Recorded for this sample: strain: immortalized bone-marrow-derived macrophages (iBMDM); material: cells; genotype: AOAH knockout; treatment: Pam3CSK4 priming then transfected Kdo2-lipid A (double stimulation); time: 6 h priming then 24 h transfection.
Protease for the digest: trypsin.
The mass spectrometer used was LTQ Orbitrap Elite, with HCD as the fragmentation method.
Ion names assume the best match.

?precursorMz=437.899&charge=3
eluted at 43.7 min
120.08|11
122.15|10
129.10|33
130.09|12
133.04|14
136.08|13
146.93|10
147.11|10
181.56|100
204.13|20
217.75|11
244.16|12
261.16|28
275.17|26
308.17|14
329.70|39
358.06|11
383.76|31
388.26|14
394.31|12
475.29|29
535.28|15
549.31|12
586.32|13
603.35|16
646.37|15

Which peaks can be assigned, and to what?
147.11	y1 +K
204.13	y2 +G
275.17	y3 +A
388.26	y4 +L
475.29	y5 +S
603.35	y6 +Q
308.17	b3 +AVH
549.31	b5 +QL
129.10	y1-H2O
130.09	y1-NH3
586.32	y6-NH3
133.04	C(cam) immonium

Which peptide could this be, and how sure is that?
AVHQLC(cam)QSLAGK (near certain)

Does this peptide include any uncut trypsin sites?
No missed sites.

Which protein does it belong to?
Dihydropteridine reductase (Qdpr, Q8BVI4), residues 153 to 164.

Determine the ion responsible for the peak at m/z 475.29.
The annotation at m/z 475.29 is y5, which stands for the last 5 residues (SLAGK), charge 1+.

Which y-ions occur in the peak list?
y1, y2, y3, y4, y5 and y6.